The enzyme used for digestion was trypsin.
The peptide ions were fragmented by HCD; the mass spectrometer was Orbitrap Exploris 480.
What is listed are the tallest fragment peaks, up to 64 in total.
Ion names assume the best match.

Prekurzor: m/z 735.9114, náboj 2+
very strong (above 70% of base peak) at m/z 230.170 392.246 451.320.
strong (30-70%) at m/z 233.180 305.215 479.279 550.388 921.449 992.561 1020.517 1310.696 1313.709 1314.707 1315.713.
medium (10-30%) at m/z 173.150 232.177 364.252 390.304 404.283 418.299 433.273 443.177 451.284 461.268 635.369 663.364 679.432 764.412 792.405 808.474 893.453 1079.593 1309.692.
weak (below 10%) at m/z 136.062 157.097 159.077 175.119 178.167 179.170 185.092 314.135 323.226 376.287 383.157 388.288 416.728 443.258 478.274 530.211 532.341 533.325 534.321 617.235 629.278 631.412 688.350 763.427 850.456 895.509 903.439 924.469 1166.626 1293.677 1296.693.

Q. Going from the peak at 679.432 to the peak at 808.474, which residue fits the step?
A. Spacing 129.042 -> glutamate (E), residue mass 129.043.

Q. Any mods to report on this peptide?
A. Yes. Modification(s): a TMTpro tag on the N-terminus and a TMTpro tag on K8.

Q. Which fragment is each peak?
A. 451.320 [y1 +K[TMTpro]]; 550.388 [y2 +V]; 679.432 [y3 +E]; 808.474 [y4 +E]; 895.509 [y5 +S]; 992.561 [y6 +P]; 1079.593 [y7 +S]; 392.246 [b1 +[TMTpro]-S]; 479.279 [b2 +S]; 663.364 [b4 +PS]; 792.405 [b5 +E]; 921.449 [b6 +E]; 1020.517 [b7 +V]; 461.268 [b2-18]; 903.439 [b6-18]; 364.252 [a1]; 451.284 [a2]; 635.369 [a4]; 764.412 [a5]; 893.453 [a6]; 157.097 [int SP-28]; 185.092 [int SP]; 314.135 [int PSE]; 443.177 [int PSEE]; 305.215 [tag ion]

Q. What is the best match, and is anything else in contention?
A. [TMTpro]-SSPSEEVK[TMTpro] (confidence 0.99)

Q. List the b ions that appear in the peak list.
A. b1, b2, b4, b5, b6 and b7.

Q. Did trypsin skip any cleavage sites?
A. Missed sites: 0.

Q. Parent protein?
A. Cullin-associated NEDD8-dissociated protein 1 (CAND1, Q86VP6), residues 866 to 873.

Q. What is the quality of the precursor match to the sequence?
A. The calculated m/z is 735.9184, so the error is -9.5 ppm.